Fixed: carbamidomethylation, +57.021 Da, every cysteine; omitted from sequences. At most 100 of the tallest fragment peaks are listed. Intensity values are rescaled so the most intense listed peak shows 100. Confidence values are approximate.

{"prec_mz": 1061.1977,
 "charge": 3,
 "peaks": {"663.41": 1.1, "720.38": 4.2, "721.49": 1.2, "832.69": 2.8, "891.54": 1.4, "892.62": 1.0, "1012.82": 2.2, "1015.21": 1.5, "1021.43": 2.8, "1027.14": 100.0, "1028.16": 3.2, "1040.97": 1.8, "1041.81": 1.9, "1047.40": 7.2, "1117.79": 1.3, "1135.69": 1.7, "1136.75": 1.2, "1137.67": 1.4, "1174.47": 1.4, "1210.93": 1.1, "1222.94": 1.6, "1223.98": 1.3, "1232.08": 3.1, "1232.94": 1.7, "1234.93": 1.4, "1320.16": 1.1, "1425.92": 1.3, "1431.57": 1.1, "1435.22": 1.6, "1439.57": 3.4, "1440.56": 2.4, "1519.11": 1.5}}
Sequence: SINPLGGFVHYGEVTNDFVMLK(+43.01)GCVVGTK 0.35
Neutral mass: 3180.571 Da
Assignments: 720.38 y7; 721.49 y7 isotope; 1012.82 b28^3+; 1232.08 b22^2+; 1439.57 b26^2+

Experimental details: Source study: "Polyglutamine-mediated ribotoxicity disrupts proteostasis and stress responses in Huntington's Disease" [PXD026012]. Species listed for the study: Homo sapiens and Mus musculus. Conditions of this sample: method: CID, ion trap MS/MS peak list (MaxQuant). Digestion: trypsin. Expect fragment mass errors of up to 0.5 m/z.